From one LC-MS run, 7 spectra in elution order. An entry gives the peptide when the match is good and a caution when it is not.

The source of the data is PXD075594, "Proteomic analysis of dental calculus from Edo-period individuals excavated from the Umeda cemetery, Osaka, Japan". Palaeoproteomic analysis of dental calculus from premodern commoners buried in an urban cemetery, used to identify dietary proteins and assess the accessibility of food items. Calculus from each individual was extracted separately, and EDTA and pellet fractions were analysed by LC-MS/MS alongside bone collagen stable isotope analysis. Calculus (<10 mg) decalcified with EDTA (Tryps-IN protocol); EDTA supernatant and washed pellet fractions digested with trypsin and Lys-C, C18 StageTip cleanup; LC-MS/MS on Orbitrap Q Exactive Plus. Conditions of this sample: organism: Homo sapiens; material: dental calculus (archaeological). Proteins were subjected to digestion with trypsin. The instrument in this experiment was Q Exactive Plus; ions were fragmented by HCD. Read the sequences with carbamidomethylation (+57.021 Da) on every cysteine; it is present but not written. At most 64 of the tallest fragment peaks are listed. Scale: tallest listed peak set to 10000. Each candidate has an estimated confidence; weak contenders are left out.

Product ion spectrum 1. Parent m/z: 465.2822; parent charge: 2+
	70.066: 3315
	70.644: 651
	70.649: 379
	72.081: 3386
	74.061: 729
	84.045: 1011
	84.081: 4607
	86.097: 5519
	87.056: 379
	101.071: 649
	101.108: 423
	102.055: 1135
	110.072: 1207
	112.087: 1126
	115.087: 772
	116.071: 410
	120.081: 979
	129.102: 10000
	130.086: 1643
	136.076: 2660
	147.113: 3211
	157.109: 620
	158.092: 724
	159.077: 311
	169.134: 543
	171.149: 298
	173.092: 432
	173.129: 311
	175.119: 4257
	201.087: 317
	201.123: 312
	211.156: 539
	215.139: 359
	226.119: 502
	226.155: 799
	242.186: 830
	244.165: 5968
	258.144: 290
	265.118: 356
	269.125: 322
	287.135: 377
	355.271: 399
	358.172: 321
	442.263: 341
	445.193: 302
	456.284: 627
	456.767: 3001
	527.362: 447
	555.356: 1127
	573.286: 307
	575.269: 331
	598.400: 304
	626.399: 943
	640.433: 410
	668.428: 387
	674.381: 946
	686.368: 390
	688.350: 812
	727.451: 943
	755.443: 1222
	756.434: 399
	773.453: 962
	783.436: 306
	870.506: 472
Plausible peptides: unknown

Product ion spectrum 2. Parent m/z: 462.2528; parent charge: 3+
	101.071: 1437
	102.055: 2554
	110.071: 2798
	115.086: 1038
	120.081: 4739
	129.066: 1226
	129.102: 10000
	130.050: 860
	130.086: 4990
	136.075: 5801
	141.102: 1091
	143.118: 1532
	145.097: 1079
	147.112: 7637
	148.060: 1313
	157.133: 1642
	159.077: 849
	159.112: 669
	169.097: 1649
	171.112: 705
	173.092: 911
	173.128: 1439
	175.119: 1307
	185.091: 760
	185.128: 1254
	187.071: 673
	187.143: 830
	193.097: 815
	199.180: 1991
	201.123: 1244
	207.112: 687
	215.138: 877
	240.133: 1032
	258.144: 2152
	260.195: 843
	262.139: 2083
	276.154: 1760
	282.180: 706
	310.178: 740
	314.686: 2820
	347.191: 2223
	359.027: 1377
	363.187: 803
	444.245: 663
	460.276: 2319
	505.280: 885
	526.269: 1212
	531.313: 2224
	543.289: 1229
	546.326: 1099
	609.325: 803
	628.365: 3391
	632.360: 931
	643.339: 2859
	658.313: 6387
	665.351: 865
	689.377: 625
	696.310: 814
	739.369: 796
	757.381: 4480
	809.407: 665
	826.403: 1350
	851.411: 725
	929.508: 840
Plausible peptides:
1) VN(deam)RLTGDPALAEK (90%)
Chemical formula: C59H101N17O21
Theoretical neutral mass: 1383.7358 Da
Matched intensity: 43%
Backbone bonds with an ion: 7 of 12
Identified fragments:
	101.071: 1437 [n/a]
	102.055: 2554 [imm(E)]
	110.071: 2798 [n/a]
	115.086: 1038 [n/a]
	120.081: 4739 [n/a]
	129.066: 1226 [n/a]
	129.102: 10000 [y1-18]
	130.050: 860 [n/a]
	130.086: 4990 [y1-17]
	136.075: 5801 [n/a]
	141.102: 1091 [n/a]
	143.118: 1532 [n/a]
	145.097: 1079 [n/a]
	147.112: 7637 [y1]
	148.060: 1313 [n/a]
	157.133: 1642 [n/a]
	159.077: 849 [n/a]
	159.112: 669 [n/a]
	169.097: 1649 [n/a]
	171.112: 705 [n/a]
	173.092: 911 [n/a]
	173.128: 1439 [n/a]
	175.119: 1307 [n/a]
	185.091: 760 [n/a]
	185.128: 1254 [n/a]
	187.071: 673 [n/a]
	187.143: 830 [n/a]
	193.097: 815 [n/a]
	199.180: 1991 [n/a]
	201.123: 1244 [n/a]
	207.112: 687 [n/a]
	215.138: 877 [n/a]
	240.133: 1032 [n/a]
	258.144: 2152 [y2-18]
	260.195: 843 [n/a]
	262.139: 2083 [n/a]
	276.154: 1760 [y2]
	282.180: 706 [int(PAL)]
	310.178: 740 [n/a]
	314.686: 2820 [y6(2+)]
	347.191: 2223 [y3]
	359.027: 1377 [n/a]
	363.187: 803 [n/a]
	444.245: 663 [n/a]
	460.276: 2319 [y4]
	505.280: 885 [n/a]
	526.269: 1212 [n/a]
	531.313: 2224 [y5]
	543.289: 1229 [n/a]
	546.326: 1099 [n/a]
	609.325: 803 [n/a]
	628.365: 3391 [y6]
	632.360: 931 [n/a]
	643.339: 2859 [y12(2+)]
	658.313: 6387 [n/a]
	665.351: 865 [n/a]
	689.377: 625 [n/a]
	696.310: 814 [n/a]
	739.369: 796 [b7-18]
	757.381: 4480 [b7]
	809.407: 665 [n/a]
	826.403: 1350 [n/a]
	851.411: 725 [n/a]
	929.508: 840 [n/a]

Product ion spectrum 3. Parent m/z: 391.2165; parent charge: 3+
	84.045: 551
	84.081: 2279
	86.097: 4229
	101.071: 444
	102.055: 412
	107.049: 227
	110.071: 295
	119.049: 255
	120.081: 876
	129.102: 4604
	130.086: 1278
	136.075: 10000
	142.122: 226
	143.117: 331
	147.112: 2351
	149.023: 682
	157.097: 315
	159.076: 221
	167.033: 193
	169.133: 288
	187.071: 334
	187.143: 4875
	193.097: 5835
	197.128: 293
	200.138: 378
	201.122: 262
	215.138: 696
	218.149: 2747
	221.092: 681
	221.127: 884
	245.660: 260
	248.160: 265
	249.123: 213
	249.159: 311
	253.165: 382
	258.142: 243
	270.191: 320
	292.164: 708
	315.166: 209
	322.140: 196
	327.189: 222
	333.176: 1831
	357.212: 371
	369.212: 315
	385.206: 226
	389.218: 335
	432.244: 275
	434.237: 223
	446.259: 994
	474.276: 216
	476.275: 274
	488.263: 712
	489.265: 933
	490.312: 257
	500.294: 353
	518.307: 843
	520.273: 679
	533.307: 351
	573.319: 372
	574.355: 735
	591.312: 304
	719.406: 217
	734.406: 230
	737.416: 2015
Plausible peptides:
1) LRFTYGVGEK selected as M+2 (99%)
Chemical formula: C54H84N14O15
Theoretical neutral mass: 1168.6241 Da
Matched intensity: 51%
Backbone bonds with an ion: 6 of 9
Identified fragments:
	84.045: 551 [imm(E-18)]
	84.081: 2279 [imm(K-17)]
	86.097: 4229 [imm(L/I)]
	101.071: 444 [n/a]
	102.055: 412 [imm(E)]
	107.049: 227 [n/a]
	110.071: 295 [n/a]
	119.049: 255 [n/a]
	120.081: 876 [imm(F)]
	129.102: 4604 [y1-18]
	130.086: 1278 [y1-17]
	136.075: 10000 [imm(Y)]
	142.122: 226 [n/a]
	143.117: 331 [n/a]
	147.112: 2351 [y1]
	149.023: 682 [n/a]
	157.097: 315 [n/a]
	159.076: 221 [n/a]
	167.033: 193 [n/a]
	169.133: 288 [n/a]
	187.071: 334 [n/a]
	187.143: 4875 [n/a]
	193.097: 5835 [n/a]
	197.128: 293 [n/a]
	200.138: 378 [n/a]
	201.122: 262 [n/a]
	215.138: 696 [n/a]
	218.149: 2747 [n/a]
	221.092: 681 [n/a]
	221.127: 884 [n/a]
	245.660: 260 [n/a]
	248.160: 265 [n/a]
	249.123: 213 [n/a]
	249.159: 311 [n/a]
	253.165: 382 [b2-17]
	258.142: 243 [y2-18]
	270.191: 320 [b2]
	292.164: 708 [n/a]
	315.166: 209 [y3-18]
	322.140: 196 [int(TYG)]
	327.189: 222 [n/a]
	333.176: 1831 [y3]
	357.212: 371 [n/a]
	369.212: 315 [n/a]
	385.206: 226 [n/a]
	389.218: 335 [n/a]
	432.244: 275 [y4]
	434.237: 223 [n/a]
	446.259: 994 [n/a]
	474.276: 216 [n/a]
	476.275: 274 [n/a]
	488.263: 712 [n/a]
	489.265: 933 [y5]
	490.312: 257 [a4]
	500.294: 353 [b4-18]
	518.307: 843 [b4]
	520.273: 679 [n/a]
	533.307: 351 [n/a]
	573.319: 372 [n/a]
	574.355: 735 [n/a]
	591.312: 304 [n/a]
	719.406: 217 [n/a]
	734.406: 230 [n/a]
	737.416: 2015 [n/a]

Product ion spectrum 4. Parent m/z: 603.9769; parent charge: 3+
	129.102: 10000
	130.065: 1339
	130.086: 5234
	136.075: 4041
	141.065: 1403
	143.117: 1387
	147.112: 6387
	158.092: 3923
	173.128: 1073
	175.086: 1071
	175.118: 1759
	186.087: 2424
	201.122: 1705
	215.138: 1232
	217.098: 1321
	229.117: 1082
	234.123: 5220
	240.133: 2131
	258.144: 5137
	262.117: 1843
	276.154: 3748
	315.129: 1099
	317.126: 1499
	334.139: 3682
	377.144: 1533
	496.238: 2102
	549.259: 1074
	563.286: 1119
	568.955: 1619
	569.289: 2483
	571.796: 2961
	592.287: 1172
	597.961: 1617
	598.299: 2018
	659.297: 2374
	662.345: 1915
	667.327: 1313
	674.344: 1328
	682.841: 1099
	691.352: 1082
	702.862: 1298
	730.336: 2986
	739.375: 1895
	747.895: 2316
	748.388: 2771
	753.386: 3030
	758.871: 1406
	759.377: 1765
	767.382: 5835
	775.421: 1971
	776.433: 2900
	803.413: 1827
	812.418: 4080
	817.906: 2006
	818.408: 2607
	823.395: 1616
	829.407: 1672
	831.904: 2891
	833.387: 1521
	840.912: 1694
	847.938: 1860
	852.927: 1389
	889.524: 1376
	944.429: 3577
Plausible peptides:
1) NAEISSRLRDYVEEK selected as M+1 (99%)
Chemical formula: C76H125N23O28
Theoretical neutral mass: 1807.9064 Da
Matched intensity: 54%
Backbone bonds with an ion: 8 of 14
Identified fragments:
	129.102: 10000 [y1-18]
	130.065: 1339 [n/a]
	130.086: 5234 [y1-17]
	136.075: 4041 [imm(Y)]
	141.065: 1403 [n/a]
	143.117: 1387 [n/a]
	147.112: 6387 [y1]
	158.092: 3923 [a2]
	173.128: 1073 [int(IS-28)]
	175.086: 1071 [n/a]
	175.118: 1759 [n/a]
	186.087: 2424 [b2]
	201.122: 1705 [int(IS)]
	215.138: 1232 [n/a]
	217.098: 1321 [n/a]
	229.117: 1082 [int(VE)]
	234.123: 5220 [n/a]
	240.133: 2131 [n/a]
	258.144: 5137 [y2-18]
	262.117: 1843 [n/a]
	276.154: 3748 [y2]
	315.129: 1099 [b3]
	317.126: 1499 [n/a]
	334.139: 3682 [n/a]
	377.144: 1533 [n/a]
	496.238: 2102 [n/a]
	549.259: 1074 [n/a]
	563.286: 1119 [b10-17(2+)]
	568.955: 1619 [n/a]
	569.289: 2483 [n/a]
	571.796: 2961 [b10(2+)]
	592.287: 1172 [n/a]
	597.961: 1617 [precursor-17(3+)]
	598.299: 2018 [precursor-17(3+) iso1]
	659.297: 2374 [n/a]
	662.345: 1915 [n/a]
	667.327: 1313 [y5]
	674.344: 1328 [n/a]
	682.841: 1099 [y11-17(2+)]
	691.352: 1082 [y11(2+)]
	702.862: 1298 [b12(2+)]
	730.336: 2986 [n/a]
	739.375: 1895 [n/a]
	747.895: 2316 [y12(2+)]
	748.388: 2771 [n/a]
	753.386: 3030 [n/a]
	758.871: 1406 [b13-17(2+)]
	759.377: 1765 [b13-17(2+) iso1]
	767.382: 5835 [b13(2+)]
	775.421: 1971 [n/a]
	776.433: 2900 [n/a]
	803.413: 1827 [y13-18(2+)]
	812.418: 4080 [y13(2+)]
	817.906: 2006 [n/a]
	818.408: 2607 [n/a]
	823.395: 1616 [b14-17(2+)]
	829.407: 1672 [n/a]
	831.904: 2891 [b14(2+)]
	833.387: 1521 [n/a]
	840.912: 1694 [n/a]
	847.938: 1860 [y14(2+)]
	852.927: 1389 [n/a]
	889.524: 1376 [n/a]
	944.429: 3577 [n/a]

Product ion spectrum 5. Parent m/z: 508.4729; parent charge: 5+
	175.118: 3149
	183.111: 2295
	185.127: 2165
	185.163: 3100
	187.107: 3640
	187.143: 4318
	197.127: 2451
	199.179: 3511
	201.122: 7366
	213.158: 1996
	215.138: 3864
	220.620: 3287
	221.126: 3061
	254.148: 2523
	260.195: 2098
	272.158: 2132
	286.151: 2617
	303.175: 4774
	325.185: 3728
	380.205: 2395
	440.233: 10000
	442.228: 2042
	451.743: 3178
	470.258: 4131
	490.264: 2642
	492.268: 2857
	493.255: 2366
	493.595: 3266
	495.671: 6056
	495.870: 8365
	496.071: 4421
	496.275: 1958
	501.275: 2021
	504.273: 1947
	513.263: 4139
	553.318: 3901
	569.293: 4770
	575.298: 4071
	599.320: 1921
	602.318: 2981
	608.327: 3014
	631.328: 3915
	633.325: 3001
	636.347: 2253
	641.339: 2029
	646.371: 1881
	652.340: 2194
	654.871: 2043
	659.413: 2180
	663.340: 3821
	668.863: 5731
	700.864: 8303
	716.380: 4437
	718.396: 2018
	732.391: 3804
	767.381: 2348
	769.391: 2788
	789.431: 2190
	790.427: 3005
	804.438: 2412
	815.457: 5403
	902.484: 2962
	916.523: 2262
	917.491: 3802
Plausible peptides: unassigned

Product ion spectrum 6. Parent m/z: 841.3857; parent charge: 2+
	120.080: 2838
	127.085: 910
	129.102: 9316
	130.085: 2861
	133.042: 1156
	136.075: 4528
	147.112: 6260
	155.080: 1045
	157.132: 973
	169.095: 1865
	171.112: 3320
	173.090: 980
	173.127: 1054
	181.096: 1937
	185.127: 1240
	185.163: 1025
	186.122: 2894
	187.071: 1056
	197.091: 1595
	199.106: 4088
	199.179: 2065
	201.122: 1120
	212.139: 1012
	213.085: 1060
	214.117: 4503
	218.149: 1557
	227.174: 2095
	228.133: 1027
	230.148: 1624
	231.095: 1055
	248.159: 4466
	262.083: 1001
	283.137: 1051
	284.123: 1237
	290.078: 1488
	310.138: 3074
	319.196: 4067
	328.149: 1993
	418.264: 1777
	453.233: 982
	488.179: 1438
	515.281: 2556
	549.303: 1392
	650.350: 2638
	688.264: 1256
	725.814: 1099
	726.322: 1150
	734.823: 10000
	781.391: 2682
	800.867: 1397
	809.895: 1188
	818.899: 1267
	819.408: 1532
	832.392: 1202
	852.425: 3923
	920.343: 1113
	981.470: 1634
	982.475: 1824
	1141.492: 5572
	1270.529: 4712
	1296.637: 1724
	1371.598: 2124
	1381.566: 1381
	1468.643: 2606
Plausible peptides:
1) VNPTQ(deam)CEAMTMVATK (99%)
Chemical formula: C68H116N18O25S3
Theoretical neutral mass: 1680.7521 Da
Matched intensity: 71%
Backbone bonds with an ion: 13 of 14
Identified fragments:
	120.080: 2838 [n/a]
	127.085: 910 [n/a]
	129.102: 9316 [y1-18]
	130.085: 2861 [y1-17]
	133.042: 1156 [imm(C(cam))]
	136.075: 4528 [n/a]
	147.112: 6260 [y1]
	155.080: 1045 [int(AT-18)]
	157.132: 973 [n/a]
	169.095: 1865 [n/a]
	171.112: 3320 [int(VA)]
	173.090: 980 [int(AT)]
	173.127: 1054 [n/a]
	181.096: 1937 [int(PT-18)]
	185.127: 1240 [n/a]
	185.163: 1025 [n/a]
	186.122: 2894 [a2]
	187.071: 1056 [n/a]
	197.091: 1595 [b2-17]
	199.106: 4088 [int(PT)]
	199.179: 2065 [n/a]
	201.122: 1120 [n/a]
	212.139: 1012 [n/a]
	213.085: 1060 [int(TQ(deam)-18)]
	214.117: 4503 [b2]
	218.149: 1557 [n/a]
	227.174: 2095 [n/a]
	228.133: 1027 [n/a]
	230.148: 1624 [y2-18]
	231.095: 1055 [int(TQ(deam))]
	248.159: 4466 [y2]
	262.083: 1001 [int(Q(deam)C-28)]
	283.137: 1051 [n/a]
	284.123: 1237 [n/a]
	290.078: 1488 [int(Q(deam)C)]
	310.138: 3074 [int(PTQ(deam)-18)]
	319.196: 4067 [y3]
	328.149: 1993 [int(PTQ(deam))]
	418.264: 1777 [y4]
	453.233: 982 [n/a]
	488.179: 1438 [int(PTQ(deam)C)]
	515.281: 2556 [n/a]
	549.303: 1392 [y5]
	650.350: 2638 [y6]
	688.264: 1256 [n/a]
	725.814: 1099 [y13-18(2+)]
	726.322: 1150 [y13-18(2+) iso1]
	734.823: 10000 [y13(2+)]
	781.391: 2682 [y7]
	800.867: 1397 [n/a]
	809.895: 1188 [n/a]
	818.899: 1267 [n/a]
	819.408: 1532 [n/a]
	832.392: 1202 [n/a]
	852.425: 3923 [y8]
	920.343: 1113 [n/a]
	981.470: 1634 [y9]
	982.475: 1824 [y9 iso1]
	1141.492: 5572 [y10]
	1270.529: 4712 [y11]
	1296.637: 1724 [n/a]
	1371.598: 2124 [y12]
	1381.566: 1381 [n/a]
	1468.643: 2606 [y13]

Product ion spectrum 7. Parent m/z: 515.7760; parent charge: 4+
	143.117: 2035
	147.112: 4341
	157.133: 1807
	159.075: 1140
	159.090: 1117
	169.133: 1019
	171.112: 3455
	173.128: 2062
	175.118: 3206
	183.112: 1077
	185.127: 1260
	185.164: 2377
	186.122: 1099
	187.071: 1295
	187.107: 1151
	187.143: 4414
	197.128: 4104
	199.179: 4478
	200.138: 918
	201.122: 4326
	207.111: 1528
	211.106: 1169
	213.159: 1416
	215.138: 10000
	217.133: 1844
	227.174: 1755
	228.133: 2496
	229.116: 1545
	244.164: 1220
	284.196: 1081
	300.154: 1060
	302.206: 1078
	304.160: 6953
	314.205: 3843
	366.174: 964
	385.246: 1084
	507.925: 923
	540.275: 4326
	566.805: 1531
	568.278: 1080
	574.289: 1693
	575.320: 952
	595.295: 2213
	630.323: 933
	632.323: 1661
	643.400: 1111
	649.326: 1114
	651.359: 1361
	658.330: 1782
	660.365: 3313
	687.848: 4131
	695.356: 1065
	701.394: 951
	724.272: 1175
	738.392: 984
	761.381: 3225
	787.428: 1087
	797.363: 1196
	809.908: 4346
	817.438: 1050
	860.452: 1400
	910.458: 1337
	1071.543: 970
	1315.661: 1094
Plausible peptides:
1) VQLTPFGKSELERVGN(deam)ER (90%)
Chemical formula: C89H146N26O30
Theoretical neutral mass: 2059.0698 Da
Matched intensity: 25%
Backbone bonds with an ion: 7 of 17
Identified fragments:
	143.117: 2035 [n/a]
	147.112: 4341 [n/a]
	157.133: 1807 [n/a]
	159.075: 1140 [n/a]
	159.090: 1117 [n/a]
	169.133: 1019 [n/a]
	171.112: 3455 [n/a]
	173.128: 2062 [n/a]
	175.118: 3206 [y1]
	183.112: 1077 [n/a]
	185.127: 1260 [n/a]
	185.164: 2377 [n/a]
	186.122: 1099 [n/a]
	187.071: 1295 [n/a]
	187.107: 1151 [n/a]
	187.143: 4414 [n/a]
	197.128: 4104 [n/a]
	199.179: 4478 [n/a]
	200.138: 918 [a2]
	201.122: 4326 [n/a]
	207.111: 1528 [n/a]
	211.106: 1169 [b2-17]
	213.159: 1416 [n/a]
	215.138: 10000 [n/a]
	217.133: 1844 [n/a]
	227.174: 1755 [n/a]
	228.133: 2496 [b2]
	229.116: 1545 [n/a]
	244.164: 1220 [n/a]
	284.196: 1081 [n/a]
	300.154: 1060 [n/a]
	302.206: 1078 [n/a]
	304.160: 6953 [y2]
	314.205: 3843 [n/a]
	366.174: 964 [n/a]
	385.246: 1084 [n/a]
	507.925: 923 [y13(3+)]
	540.275: 4326 [y14(3+)]
	566.805: 1531 [n/a]
	568.278: 1080 [n/a]
	574.289: 1693 [n/a]
	575.320: 952 [n/a]
	595.295: 2213 [y10(2+)]
	630.323: 933 [n/a]
	632.323: 1661 [n/a]
	643.400: 1111 [n/a]
	649.326: 1114 [n/a]
	651.359: 1361 [n/a]
	658.330: 1782 [n/a]
	660.365: 3313 [n/a]
	687.848: 4131 [y12(2+)]
	695.356: 1065 [n/a]
	701.394: 951 [n/a]
	724.272: 1175 [n/a]
	738.392: 984 [n/a]
	761.381: 3225 [y13(2+)]
	787.428: 1087 [n/a]
	797.363: 1196 [n/a]
	809.908: 4346 [y14(2+)]
	817.438: 1050 [n/a]
	860.452: 1400 [n/a]
	910.458: 1337 [n/a]
	1071.543: 970 [n/a]
	1315.661: 1094 [n/a]